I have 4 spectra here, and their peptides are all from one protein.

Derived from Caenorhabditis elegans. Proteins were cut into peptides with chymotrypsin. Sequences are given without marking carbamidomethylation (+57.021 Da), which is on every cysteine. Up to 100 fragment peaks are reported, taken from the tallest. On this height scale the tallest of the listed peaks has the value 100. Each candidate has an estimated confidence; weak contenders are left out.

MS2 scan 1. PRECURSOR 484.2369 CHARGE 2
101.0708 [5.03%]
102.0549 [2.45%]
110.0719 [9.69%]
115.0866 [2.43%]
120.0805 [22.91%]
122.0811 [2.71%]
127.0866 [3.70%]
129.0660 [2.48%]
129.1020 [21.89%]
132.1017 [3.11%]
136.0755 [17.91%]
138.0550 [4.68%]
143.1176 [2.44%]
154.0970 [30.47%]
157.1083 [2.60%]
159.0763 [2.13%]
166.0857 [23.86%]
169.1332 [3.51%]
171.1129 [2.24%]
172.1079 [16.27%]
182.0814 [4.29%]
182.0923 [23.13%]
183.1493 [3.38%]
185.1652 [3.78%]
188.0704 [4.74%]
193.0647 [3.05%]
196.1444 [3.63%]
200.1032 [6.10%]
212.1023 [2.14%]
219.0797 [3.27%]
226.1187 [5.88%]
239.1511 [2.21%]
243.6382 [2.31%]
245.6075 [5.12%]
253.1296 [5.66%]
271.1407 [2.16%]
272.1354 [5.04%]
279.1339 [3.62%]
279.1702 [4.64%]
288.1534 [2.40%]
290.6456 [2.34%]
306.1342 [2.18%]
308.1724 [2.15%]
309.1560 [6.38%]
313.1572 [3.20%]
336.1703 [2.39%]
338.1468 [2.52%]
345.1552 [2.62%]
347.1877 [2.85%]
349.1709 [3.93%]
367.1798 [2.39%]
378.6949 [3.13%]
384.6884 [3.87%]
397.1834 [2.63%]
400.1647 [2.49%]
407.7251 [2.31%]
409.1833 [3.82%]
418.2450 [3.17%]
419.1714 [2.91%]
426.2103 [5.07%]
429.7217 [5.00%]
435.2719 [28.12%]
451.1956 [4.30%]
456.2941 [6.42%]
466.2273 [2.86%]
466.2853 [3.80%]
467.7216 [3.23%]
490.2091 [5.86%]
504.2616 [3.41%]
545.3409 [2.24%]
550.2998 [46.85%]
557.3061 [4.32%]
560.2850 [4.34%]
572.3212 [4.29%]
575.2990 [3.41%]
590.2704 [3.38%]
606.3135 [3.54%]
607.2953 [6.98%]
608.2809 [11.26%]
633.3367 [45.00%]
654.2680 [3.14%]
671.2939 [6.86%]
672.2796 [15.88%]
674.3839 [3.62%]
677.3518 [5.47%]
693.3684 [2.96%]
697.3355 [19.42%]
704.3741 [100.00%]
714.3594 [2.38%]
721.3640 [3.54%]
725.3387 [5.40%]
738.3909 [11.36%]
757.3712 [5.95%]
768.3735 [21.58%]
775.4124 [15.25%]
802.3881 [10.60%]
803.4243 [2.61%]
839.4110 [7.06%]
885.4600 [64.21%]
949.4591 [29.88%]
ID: QAAM[Oxidation]DRLF
Estimated confidence: 0.99
Annotated peaks: 101.07 a1+, 120.08 immonium F, 166.09 y1+, 172.11 a2+, 182.09 b2-H2O+, 200.10 b2+, 253.13 b3-H2O+, 271.14 b3+, 279.17 y2+, 345.16 b6++, 349.17 y5++, 384.69 y6++, 400.16 b4-H2O+, 418.25 y3-NH3+, 419.17 M[Oxidation]DR internal, 435.27 y3+, 490.21 AM[Oxidation]DR internal, 550.30 y4+, 633.34 y5-CH4SO+, 671.29 b6-H2O+, 672.28 b6-NH3+, 697.34 y5+, 704.37 y6-CH4SO+, 738.39 b7-CH4SO+, 768.37 y6+, 775.41 y7-CH4SO+, 802.39 b7+, 839.41 y7+

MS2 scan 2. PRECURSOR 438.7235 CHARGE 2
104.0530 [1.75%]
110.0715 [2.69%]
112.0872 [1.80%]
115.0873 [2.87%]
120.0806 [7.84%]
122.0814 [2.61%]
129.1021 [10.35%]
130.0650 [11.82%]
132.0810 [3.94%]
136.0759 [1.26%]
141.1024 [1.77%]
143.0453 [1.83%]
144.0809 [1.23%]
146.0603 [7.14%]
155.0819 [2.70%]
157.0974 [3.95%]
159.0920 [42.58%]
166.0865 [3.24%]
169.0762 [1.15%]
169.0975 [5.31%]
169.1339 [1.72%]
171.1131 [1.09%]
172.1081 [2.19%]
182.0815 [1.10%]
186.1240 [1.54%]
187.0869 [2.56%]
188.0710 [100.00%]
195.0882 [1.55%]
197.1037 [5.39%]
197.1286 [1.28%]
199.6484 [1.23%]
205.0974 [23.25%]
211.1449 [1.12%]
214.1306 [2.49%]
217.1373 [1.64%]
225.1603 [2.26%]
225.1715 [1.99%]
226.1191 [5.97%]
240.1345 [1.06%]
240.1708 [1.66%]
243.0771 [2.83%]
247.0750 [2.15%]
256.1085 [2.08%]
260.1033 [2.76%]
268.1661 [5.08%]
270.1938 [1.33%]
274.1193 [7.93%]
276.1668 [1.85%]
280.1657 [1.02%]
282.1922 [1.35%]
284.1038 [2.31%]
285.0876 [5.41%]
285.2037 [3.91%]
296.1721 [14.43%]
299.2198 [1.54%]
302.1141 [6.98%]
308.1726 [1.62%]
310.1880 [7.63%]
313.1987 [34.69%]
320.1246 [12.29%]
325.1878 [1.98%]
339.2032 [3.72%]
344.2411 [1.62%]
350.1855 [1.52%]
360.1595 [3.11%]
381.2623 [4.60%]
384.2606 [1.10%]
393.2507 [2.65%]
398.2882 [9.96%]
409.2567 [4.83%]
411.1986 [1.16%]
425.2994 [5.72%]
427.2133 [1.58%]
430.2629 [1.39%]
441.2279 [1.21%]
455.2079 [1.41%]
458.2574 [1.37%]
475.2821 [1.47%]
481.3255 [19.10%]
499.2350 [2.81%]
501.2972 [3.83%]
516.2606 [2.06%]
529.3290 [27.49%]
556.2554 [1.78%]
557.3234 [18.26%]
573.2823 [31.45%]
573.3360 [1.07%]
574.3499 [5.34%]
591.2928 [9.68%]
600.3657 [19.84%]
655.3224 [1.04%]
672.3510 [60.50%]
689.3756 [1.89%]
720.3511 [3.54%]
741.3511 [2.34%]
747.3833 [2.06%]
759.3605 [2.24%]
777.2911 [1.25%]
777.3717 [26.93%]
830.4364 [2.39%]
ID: VGRIMDW
Estimated confidence: 0.99
Annotated peaks: 104.05 immonium M, 112.09 immonium R-NH3, 129.10 a2+, 157.10 b2+, 159.09 immonium W, 187.09 y1-H2O+, 205.10 y1+, 285.20 a3+, 296.17 b3-NH3+, 302.11 y2-H2O+, 313.20 b3+, 320.12 y2+, 360.16 IMD internal, 409.26 b4-NH3+, 458.26 GRIM internal, 516.26 RIMD internal, 529.33 a5+, 557.32 b5+, 655.32 b6-NH3+, 672.35 b6+, 720.35 y5+, 759.36 y6-H2O+, 777.37 y6+

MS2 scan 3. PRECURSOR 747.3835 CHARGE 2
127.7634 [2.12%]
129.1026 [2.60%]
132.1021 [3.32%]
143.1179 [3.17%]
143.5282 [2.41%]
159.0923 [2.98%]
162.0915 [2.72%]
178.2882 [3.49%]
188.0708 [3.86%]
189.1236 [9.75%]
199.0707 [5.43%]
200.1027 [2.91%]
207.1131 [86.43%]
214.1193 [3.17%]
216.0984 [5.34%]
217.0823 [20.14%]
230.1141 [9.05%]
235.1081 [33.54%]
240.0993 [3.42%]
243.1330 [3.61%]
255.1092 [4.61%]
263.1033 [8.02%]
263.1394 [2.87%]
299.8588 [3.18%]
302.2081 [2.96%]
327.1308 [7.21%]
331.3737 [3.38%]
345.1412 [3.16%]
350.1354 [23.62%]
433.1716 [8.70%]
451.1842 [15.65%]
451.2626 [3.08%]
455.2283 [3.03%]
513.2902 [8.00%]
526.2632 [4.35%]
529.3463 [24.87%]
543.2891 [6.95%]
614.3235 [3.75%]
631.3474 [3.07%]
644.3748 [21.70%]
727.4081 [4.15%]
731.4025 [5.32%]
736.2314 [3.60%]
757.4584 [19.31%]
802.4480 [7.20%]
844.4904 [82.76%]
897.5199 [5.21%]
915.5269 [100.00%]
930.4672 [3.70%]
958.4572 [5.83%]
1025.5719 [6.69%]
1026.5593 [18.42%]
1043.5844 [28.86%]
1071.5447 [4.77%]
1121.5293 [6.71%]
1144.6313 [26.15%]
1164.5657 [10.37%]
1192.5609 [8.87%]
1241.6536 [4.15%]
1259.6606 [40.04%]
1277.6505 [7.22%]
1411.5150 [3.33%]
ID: SFDTQASIDRALGL
Estimated confidence: 0.99
Annotated peaks: 132.10 y1+, 189.12 y2+, 199.07 DT-H2O internal, 200.10 QA internal, 207.11 a2+, 217.08 DT internal, 230.11 TQ internal, 235.11 b2+, 263.10 FD internal, 302.21 y3+, 327.13 DTQ-H2O internal, 345.14 DTQ internal, 350.14 b3+, 433.17 b4-H2O+, 451.18 b4+, 513.29 y10-H2O++, 529.35 y5+, 644.37 y6+, 757.46 y7+, 844.49 y8+, 897.52 y9-H2O+, 915.53 y9+, 1025.57 y10-H2O+, 1026.56 y10-NH3+, 1043.58 y10+, 1121.53 b10+, 1144.63 y11+, 1164.57 a11+, 1192.56 b11+, 1241.65 y12-H2O+, 1259.66 y12+

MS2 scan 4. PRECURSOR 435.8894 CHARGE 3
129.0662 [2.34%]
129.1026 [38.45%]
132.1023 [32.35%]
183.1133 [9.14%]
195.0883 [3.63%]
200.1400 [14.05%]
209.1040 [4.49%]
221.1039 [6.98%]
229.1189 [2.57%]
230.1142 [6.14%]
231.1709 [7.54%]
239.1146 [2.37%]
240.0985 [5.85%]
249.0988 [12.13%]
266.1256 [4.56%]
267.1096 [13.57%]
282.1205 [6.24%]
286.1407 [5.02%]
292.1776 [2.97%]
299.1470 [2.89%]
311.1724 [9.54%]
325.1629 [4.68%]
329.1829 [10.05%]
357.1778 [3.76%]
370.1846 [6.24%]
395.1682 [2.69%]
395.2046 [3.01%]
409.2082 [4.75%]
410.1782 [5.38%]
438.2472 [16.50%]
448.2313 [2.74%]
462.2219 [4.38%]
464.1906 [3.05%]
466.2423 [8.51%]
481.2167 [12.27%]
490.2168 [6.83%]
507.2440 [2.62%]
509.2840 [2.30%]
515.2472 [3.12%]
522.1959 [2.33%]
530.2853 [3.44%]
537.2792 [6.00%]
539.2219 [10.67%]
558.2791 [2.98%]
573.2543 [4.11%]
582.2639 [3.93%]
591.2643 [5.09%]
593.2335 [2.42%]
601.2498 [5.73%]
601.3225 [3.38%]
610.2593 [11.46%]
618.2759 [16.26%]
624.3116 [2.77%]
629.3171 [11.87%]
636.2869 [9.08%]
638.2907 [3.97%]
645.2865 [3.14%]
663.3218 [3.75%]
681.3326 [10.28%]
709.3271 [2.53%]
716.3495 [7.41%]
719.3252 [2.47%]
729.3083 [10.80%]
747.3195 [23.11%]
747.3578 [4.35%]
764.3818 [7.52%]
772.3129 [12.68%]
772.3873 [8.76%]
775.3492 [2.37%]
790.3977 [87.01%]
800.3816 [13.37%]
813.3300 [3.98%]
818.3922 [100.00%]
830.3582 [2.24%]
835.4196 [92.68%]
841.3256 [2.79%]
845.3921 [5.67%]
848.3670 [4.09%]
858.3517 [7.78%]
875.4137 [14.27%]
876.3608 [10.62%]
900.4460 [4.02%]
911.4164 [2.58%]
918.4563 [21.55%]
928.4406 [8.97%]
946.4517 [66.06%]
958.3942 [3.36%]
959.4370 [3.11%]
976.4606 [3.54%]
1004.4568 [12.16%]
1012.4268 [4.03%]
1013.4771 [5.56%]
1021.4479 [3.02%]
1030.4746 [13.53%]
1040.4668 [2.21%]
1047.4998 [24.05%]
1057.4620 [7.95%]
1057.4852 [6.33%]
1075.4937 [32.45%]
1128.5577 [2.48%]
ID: AKEHASGHQEVL
Estimated confidence: 0.99
Annotated peaks: 132.10 y1+, 183.11 b2-NH3+, 200.14 b2+, 231.17 y2+, 282.12 SGH internal, 311.17 b3-H2O+, 329.18 b3+, 357.18 QEV internal, 395.17 HQE internal, 395.20 KEH internal, 410.18 SGHQ internal, 438.25 a4+, 448.23 b4-H2O+, 466.24 b4+, 509.28 a5+, 537.28 b5+, 624.31 b6+, 663.32 b7-H2O+, 681.33 b7+, 790.40 a8+, 800.38 b8-H2O+, 818.39 b8+, 918.46 a9+, 928.44 b9-H2O+, 946.45 b9+, 1047.50 a10+, 1057.49 b10-H2O+, 1075.49 b10+

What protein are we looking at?
Transaldolase (tald-1, Q966C7).

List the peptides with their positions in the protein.
AKEHASGHQEVL (58-69), QAAMDRLF (70-77), SFDTQASIDRALGL (101-114), VGRIMDW (179-185).

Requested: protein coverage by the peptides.
The sequence coverage is 41 of 319 residues, equal to 13%.